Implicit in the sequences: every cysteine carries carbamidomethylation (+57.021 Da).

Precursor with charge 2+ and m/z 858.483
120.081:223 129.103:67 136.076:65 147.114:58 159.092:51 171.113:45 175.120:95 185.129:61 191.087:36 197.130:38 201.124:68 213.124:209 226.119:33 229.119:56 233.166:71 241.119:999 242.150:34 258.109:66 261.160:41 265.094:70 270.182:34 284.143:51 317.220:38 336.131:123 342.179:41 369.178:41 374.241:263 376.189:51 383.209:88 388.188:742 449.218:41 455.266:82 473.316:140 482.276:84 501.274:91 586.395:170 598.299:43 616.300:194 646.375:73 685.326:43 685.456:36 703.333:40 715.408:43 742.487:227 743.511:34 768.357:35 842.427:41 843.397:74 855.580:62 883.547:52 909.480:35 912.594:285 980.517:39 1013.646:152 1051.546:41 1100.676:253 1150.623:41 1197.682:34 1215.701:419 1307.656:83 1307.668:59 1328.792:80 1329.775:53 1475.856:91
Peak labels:
m/z 120.081: immonium F
m/z 129.103: y1-H2O
m/z 147.114: y1
m/z 171.113: GL internal
m/z 201.124: LD-CO internal
m/z 213.124: a2
m/z 229.119: LD internal
m/z 233.166: FL-CO internal
m/z 241.119: b2
m/z 261.160: FL internal
m/z 270.182: LGV internal
m/z 317.220: y3
m/z 374.241: y4
m/z 376.189: DFL internal
m/z 388.188: b3
m/z 473.316: y5
m/z 501.274: b4
m/z 586.395: y6
m/z 616.300: b5
m/z 685.326: b6-H2O
m/z 703.333: b6
m/z 742.487: y8
m/z 843.397: b8-H2O
m/z 912.594: y10
m/z 1013.646: y11
m/z 1100.676: y12
m/z 1197.682: y13-H2O
m/z 1215.701: y13
m/z 1328.792: y14
m/z 1475.856: y15
Rank 1: [Delta:H(2)C(2)]-VDFLDSTGLGVLVGGLK - 85%
Modifications: an acetaldehyde adduct on the N-terminus; Calculated monoisotopic mass: 1714.9505 Da; Organism: Streptomyces rimosus; Observed mass: 1714.951 Da

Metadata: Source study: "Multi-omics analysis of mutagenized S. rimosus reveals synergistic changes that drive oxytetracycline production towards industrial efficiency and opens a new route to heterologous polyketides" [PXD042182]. The sample was taken from Streptomyces rimosus subsp. rimosus. The sample: material: cells. Enzymatic digestion was performed using trypsin. Source instrument: Q Exactive HF. Charge deconvolution was applied to those fragments whose charge was readable.